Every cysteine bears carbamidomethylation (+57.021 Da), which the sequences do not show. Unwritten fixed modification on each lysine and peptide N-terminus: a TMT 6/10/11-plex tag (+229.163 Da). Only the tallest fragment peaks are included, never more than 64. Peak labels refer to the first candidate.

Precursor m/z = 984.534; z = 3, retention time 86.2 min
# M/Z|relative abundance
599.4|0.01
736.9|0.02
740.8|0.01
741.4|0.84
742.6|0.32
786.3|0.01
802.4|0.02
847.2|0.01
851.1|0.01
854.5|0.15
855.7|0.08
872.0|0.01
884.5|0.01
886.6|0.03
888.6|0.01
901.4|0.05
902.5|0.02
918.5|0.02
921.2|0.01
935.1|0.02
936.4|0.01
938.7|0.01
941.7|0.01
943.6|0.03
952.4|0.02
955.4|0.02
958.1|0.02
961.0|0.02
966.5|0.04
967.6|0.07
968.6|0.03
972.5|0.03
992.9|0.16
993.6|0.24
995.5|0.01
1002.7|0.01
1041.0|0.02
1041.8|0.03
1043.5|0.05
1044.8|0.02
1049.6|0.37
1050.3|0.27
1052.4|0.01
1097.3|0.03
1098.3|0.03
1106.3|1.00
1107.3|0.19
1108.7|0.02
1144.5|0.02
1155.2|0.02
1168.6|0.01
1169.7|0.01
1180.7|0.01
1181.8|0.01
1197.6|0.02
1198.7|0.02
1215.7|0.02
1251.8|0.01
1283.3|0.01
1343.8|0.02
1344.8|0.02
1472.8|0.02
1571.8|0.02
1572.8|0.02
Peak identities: y6 at 741.4, y7 at 854.5, y8 at 967.6, b6 at 802.4, b7 at 901.4, b8 at 972.5, b9 at 1043.5, b10 at 1144.5, b11 at 1215.7, b13^2+ at 736.9, b14 at 1571.8, b16^2+ at 886.6, b17^2+ at 943.6, b18^2+ at 992.9, b19^2+ at 1049.6, b20^2+ at 1106.3, y6 M+1 at 742.6, y7 M+1 at 855.7, b7 M+1 at 902.5, y8 M+1 at 968.6, b14 M+1 at 1572.8
Assignment: EGGSEIVAATAQEVEANVLIPQEVLR - almost certain
PTMs: only the fixed ones
Share of listed intensity explained: 71%
Backbone bonds with an ion: 13 of 25
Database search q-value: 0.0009
Source protein: Paternally-expressed gene 3 protein (Peg3, Q3URU2)
Residues: 1343-1368
Organism: Mus musculus
Order taken from the database: E1-I6, Q12-E13, E15-A16, P21-R26

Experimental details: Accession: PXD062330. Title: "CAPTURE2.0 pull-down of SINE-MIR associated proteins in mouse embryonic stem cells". Sample source (organism): Mus musculus. Sample details: strain: embryonic stem cells; material: cells; extract: CAPTURE2.0 biotin pull-down (biotinylated dCas9 with MIR-targeting sgRNAs). Proteolysis: trypsin. Tandem mass spectra were obtained on Orbitrap Eclipse by means of CID fragmentation. Fragment m/z values are accurate only to about 0.5.